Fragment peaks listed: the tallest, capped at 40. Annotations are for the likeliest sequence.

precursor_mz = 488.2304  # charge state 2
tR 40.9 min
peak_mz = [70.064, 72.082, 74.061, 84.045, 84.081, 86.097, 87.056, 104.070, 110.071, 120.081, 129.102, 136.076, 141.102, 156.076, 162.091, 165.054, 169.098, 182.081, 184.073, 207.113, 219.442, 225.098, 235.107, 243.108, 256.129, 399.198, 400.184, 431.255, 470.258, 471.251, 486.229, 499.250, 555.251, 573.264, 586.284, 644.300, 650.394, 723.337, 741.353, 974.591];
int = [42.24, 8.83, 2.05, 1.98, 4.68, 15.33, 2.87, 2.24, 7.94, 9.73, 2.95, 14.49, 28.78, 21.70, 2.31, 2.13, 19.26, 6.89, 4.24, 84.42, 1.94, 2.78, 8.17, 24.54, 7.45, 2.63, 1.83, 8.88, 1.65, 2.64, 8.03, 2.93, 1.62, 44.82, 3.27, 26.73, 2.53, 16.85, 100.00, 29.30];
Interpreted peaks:
- 156.076: y1 +H
- 243.108: y2 +S
- 399.198: y4 +GV
- 486.229: y5 +S
- 573.264: y6 +S
- 644.300: y7 +A
- 741.353: y8 +P
- 235.107: b2 +SF
- 225.098: y2-H2O
- 555.251: y6-H2O
- 723.337: y8-H2O
- 207.113: a2
- 141.102: int PA-CO
- 169.098: int PA
- 256.129: int PAS
- 400.184: int PASSG
- 499.250: int PASSGV
- 70.064: imm P
- 72.082: imm V
- 110.071: imm H
- 120.081: imm F
Peptide: SFPASSGVSH - 0.99
Modifications: none
Bond coverage: 7 of 9
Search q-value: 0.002
Measured neutral mass: 974.446 Da
Stretches of unproven order: S1-F2, G7-V8

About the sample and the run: The sample comes from Homo sapiens. Recorded for this sample: extract: MHC class I immunoprecipitated peptides. Prep note: protease digestion skipped. Note that the instrument was orbitrap.